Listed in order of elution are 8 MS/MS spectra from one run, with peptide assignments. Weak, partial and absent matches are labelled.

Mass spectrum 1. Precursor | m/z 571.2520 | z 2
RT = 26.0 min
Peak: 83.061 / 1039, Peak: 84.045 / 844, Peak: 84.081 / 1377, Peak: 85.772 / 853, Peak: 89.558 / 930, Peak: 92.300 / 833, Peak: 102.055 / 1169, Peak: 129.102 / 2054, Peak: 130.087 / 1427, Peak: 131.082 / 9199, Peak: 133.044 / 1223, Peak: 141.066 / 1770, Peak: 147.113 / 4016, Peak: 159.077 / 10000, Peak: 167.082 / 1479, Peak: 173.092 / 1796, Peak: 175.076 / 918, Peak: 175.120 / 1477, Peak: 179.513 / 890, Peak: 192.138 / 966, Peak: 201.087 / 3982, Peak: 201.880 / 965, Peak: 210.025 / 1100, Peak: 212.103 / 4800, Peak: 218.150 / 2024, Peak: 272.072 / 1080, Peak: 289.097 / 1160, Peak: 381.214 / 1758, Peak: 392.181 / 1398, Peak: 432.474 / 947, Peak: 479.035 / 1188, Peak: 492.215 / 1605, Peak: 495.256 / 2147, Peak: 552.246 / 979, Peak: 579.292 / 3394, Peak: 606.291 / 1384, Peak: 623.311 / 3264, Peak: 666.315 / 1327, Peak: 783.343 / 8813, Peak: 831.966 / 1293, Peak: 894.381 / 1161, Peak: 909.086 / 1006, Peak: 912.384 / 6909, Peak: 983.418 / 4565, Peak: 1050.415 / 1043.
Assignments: 84.045 immonium E-H2O, 84.081 immonium K-NH3, 102.055 immonium E, 129.102 y1-H2O, 130.087 y1-NH3, 131.082 a2, 133.044 immonium C(cam), 141.066 b2-H2O, 147.113 y1, 159.077 b2, 173.092 int AE-CO, 201.087 int AE, 212.103 b3-H2O, 218.150 y2, 289.097 int C(+57.02)Q, 381.214 y3, 392.181 y6^2, 492.215 y8^2, 495.256 y4, 606.291 y5-NH3, 623.311 y5, 783.343 y6, 894.381 y7-H2O, 912.384 y7, 983.418 y8
Interpretation: ASAEC(+57.02)QNYAK [near certain]
Molecular formula: C46H72N14O18S; Theoretical neutral mass: 1140.4870 Da; Species: Mus musculus; Order not shown by the fragments: A1-S2

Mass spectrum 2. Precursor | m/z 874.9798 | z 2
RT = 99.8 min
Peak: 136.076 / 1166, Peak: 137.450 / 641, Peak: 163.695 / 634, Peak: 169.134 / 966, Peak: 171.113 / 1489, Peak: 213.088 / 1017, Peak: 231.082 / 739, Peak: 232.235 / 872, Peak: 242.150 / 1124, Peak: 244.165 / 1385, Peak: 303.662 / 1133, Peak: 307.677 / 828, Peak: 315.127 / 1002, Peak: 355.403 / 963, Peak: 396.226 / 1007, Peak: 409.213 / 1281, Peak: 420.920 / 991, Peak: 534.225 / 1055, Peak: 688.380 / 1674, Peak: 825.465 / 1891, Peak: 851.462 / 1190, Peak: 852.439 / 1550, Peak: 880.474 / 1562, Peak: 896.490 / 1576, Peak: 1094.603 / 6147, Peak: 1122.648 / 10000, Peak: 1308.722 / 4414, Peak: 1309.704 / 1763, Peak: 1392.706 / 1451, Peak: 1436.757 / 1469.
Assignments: 171.113 b2, 242.150 b3, 244.165 y2, 825.465 y7, 1122.648 y10, 1308.722 y12, 1392.706 b15, 1436.757 y14
Interpretation: VAAAGAGEPLSPEELLPK [very likely]
Molecular formula: C78H129N19O26; Theoretical neutral mass: 1747.9356 Da; Species: Mus musculus; Order not shown by the fragments: V1-A2, G5-A6, G7-E8, P9-S11, P12-L15, P17-K18

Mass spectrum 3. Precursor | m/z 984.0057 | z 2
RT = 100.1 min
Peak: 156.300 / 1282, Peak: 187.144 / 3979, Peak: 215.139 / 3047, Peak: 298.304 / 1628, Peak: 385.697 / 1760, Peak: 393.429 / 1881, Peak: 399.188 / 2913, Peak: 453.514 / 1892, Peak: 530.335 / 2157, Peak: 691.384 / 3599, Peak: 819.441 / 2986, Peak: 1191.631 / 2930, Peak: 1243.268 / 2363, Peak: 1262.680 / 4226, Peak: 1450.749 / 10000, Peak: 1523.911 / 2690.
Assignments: 187.144 a2, 215.139 b2, 399.188 b4-H2O, 691.384 y6, 819.441 y7, 1191.631 y10, 1262.680 y11, 1450.749 y13
Interpretation: TIDSVTSAQMLQGC(+57.02)TILK as its M+1 isotope [very likely]
Molecular formula: C82H144N22O29S2; Theoretical neutral mass: 1964.9911 Da; Species: Mus musculus; Order not shown by the fragments: T1-I2, D3-V5, T6-S7, Q9-L11, G13-K18

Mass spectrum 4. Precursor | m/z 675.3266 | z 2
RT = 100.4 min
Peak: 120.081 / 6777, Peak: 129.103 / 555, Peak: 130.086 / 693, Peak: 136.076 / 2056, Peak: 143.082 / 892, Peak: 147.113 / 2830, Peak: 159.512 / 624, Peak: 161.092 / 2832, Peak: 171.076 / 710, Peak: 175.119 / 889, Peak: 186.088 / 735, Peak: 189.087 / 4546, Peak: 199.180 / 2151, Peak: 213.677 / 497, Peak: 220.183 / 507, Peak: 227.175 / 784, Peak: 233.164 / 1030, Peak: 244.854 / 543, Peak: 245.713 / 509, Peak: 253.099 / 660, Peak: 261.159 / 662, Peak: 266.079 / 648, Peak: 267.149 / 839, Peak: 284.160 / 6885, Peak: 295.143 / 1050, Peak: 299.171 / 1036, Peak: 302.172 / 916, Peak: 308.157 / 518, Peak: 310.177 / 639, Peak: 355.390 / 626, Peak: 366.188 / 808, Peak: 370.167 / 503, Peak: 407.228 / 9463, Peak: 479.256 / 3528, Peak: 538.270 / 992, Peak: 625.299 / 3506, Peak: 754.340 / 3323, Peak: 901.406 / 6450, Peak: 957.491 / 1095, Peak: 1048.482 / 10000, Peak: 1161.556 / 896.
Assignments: 120.081 immonium F, 129.103 y1-H2O, 130.086 y1-NH3, 136.076 immonium Y, 147.113 y1, 161.092 a2, 171.076 b2-H2O, 189.087 b2, 233.164 int IF-CO, 261.159 int IF, 267.149 int FF-CO, 284.160 b3-H2O, 295.143 int FF, 302.172 b3, 310.177 y2, 407.228 y3, 538.270 y4, 625.299 y5, 754.340 y6, 901.406 y7, 1048.482 y8, 1161.556 y9
Interpretation: TSIFFESMPYK [near certain]
Molecular formula: C64H92N12O18S; Theoretical neutral mass: 1348.6373 Da; Order not shown by the fragments: T1-S2

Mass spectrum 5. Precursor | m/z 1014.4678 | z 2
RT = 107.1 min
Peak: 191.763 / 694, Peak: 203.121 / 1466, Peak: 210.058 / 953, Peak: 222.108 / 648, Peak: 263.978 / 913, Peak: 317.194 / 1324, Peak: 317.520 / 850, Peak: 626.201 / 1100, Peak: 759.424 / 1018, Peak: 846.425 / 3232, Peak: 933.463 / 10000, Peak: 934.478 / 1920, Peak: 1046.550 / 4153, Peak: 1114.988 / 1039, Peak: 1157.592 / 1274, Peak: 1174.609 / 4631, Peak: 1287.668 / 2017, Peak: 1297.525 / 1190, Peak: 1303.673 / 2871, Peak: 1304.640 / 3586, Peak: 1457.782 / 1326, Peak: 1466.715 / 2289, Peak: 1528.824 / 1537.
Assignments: 203.121 a2, 317.194 y3, 933.463 y9, 1046.550 y10, 1157.592 y11-NH3, 1174.609 y11, 1466.715 y13
Interpretation: MVSDEYEQLSSEALEAAR [very likely]
Molecular formula: C84H134N22O34S; Theoretical neutral mass: 2026.9154 Da; Order not shown by the fragments: M1-E5, Y6-E7, S10-E15, A16-R18

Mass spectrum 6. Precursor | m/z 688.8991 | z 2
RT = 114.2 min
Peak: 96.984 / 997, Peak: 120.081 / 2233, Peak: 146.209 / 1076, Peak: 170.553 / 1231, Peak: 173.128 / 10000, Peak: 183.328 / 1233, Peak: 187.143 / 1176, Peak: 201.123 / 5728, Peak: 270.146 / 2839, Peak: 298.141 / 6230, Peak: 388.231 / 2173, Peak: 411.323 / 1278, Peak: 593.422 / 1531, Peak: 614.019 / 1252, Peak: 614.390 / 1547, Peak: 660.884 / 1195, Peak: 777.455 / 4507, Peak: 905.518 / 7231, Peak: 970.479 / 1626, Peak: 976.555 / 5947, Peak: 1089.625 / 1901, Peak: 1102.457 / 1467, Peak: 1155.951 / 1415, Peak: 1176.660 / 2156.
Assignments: 173.128 a2, 201.123 b2, 270.146 b3-H2O, 388.231 y3, 614.390 y5, 777.455 y6, 905.518 y7, 976.555 y8, 1089.625 y9, 1176.660 y10
Interpretation: SISLAQYLINVR [near certain]
Molecular formula: C62H105N17O18; Theoretical neutral mass: 1375.7823 Da; Species: Mus musculus; Order not shown by the fragments: S1-I2, N10-R12

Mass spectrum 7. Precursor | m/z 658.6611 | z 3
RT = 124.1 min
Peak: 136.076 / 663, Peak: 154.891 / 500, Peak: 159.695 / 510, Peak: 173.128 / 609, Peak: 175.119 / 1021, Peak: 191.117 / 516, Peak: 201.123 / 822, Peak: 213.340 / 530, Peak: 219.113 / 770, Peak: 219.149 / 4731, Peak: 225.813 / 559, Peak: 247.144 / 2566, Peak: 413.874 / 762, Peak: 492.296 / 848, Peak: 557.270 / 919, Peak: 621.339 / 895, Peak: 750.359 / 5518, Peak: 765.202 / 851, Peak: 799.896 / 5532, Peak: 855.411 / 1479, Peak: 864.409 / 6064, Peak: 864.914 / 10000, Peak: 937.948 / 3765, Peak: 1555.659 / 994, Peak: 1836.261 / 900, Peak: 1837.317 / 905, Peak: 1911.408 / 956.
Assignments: 173.128 int SL-CO, 175.119 y1, 191.117 int AF-CO, 201.123 int SL, 219.113 int AF, 219.149 a2, 247.144 b2, 492.296 y4, 557.270 y9^2, 621.339 y5, 750.359 y13^2, 799.896 y14^2, 855.411 y15-H2O^2, 864.409 y15^2, 864.914 y15^2 13C, 937.948 y16^2
Interpretation: VFEVSLADLQNDEVAFR + a sodium ion in place of a proton (+21.982 Da) (site open) [very likely]

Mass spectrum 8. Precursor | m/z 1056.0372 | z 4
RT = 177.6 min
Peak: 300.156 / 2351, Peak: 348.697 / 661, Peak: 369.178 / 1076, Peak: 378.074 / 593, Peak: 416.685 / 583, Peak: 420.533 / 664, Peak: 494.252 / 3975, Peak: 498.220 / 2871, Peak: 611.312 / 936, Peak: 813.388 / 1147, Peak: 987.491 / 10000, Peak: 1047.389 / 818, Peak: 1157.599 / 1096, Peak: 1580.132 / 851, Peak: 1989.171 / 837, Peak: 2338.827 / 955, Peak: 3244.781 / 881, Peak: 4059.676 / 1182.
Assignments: 300.156 int IGE, 987.491 b8, 1157.599 b10
Interpretation: SLSFLFEYIGEMGKDYIYAVTPLLEDALMDRDLVHR as its M+1 isotope [toss-up]

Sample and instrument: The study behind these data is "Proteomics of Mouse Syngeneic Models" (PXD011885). Derived from Mus musculus. For digestion, trypsin was used. Instrument: Q Exactive; fragmentation: HCD.